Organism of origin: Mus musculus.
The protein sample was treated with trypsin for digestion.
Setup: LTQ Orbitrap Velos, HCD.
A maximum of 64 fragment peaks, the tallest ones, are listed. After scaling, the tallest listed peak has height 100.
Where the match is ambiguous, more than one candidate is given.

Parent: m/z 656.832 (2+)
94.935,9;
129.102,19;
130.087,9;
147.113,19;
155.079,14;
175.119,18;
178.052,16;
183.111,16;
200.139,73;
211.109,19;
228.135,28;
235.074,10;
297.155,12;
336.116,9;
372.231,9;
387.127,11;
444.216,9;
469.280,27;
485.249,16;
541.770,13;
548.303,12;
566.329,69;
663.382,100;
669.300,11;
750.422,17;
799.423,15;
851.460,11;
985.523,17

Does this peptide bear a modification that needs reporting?
Yes, the peptide carries oxidation on M4.

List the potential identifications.
- NLSM[Oxidation]TSPPPGPAK [very high, 99%]

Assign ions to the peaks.
* 129.10 = y1-H2O
* 130.09 = y1-NH3
* 147.11 = y1
* 200.14 = a2
* 211.11 = b2-NH3
* 228.14 = b2
* 235.07 = internal SM[Oxidation]
* 297.16 = b3-H2O
* 372.23 = y4
* 469.28 = y5
* 566.33 = y6
* 663.38 = y7
* 750.42 = y8
* 851.46 = y9

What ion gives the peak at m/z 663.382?
m/z 663.382 is due to y7, that is, the last 7 residues (PPPGPAK), charge 1+.